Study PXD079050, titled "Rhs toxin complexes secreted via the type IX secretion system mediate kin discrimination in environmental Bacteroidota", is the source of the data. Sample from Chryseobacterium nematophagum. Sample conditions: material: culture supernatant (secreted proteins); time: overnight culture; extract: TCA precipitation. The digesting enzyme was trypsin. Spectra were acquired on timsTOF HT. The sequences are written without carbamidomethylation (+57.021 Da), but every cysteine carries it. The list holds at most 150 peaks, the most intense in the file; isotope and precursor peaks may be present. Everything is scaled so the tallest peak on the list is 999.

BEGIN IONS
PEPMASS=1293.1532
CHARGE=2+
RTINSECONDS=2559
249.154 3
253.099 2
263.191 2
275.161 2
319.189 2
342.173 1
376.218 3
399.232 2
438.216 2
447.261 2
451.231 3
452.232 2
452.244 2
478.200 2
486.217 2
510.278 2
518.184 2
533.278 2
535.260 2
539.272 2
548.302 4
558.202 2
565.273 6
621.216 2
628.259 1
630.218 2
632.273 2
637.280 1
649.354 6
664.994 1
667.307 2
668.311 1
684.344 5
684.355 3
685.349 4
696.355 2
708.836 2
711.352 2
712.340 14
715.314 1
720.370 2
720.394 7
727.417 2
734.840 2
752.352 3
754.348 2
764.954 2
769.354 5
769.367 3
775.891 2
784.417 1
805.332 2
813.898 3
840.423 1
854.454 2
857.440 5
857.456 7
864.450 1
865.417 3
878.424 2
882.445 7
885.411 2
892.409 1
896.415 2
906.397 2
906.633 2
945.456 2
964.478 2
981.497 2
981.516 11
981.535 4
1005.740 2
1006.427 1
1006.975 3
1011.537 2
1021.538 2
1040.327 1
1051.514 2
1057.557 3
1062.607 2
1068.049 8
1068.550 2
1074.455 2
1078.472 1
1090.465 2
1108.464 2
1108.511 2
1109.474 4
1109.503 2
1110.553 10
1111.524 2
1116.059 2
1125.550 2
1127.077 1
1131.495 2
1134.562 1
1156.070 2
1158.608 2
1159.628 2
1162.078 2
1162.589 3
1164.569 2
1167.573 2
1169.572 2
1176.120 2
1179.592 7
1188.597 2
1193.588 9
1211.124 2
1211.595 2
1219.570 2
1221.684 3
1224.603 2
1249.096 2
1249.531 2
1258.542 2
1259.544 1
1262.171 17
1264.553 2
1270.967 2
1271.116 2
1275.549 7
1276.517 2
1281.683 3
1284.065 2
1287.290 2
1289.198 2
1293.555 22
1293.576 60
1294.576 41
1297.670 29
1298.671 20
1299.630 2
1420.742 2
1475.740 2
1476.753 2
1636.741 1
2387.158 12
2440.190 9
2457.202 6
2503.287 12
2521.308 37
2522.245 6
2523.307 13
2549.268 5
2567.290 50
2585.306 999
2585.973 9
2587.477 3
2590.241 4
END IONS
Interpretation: VVHDNFGIVEGLM(+15.99)TTVHATTATQK (possible)
Precursor neutral mass: 2584.292 Da
Fragment assignments: 376.218 y3 | 447.261 y4 | 451.231 b4 | 452.232 b4 13C | 548.302 y5 | 565.273 b5 | 649.354 y6 | 684.344 a6 | 685.349 a6 13C | 712.340 b6 | 720.394 y7 | 769.367 b7 | 840.423 y8-NH3 | 854.454 a8 | 857.440 y8 | 864.450 b8-H2O | 865.417 b8-NH3 | 882.445 b8 | 964.478 b9-NH3 | 981.516 b9 | 1057.557 y10 | 1068.049 y20++ | 1068.550 y20++ 13C | 1110.553 b10 | 1125.550 y21++ | 1156.070 b22++ | 1158.608 y11 | 1167.573 b11 | 1211.595 b23-NH3++ | 1475.740 y14 | 1476.753 y14 13C | 2387.158 y22 | 2585.306 parent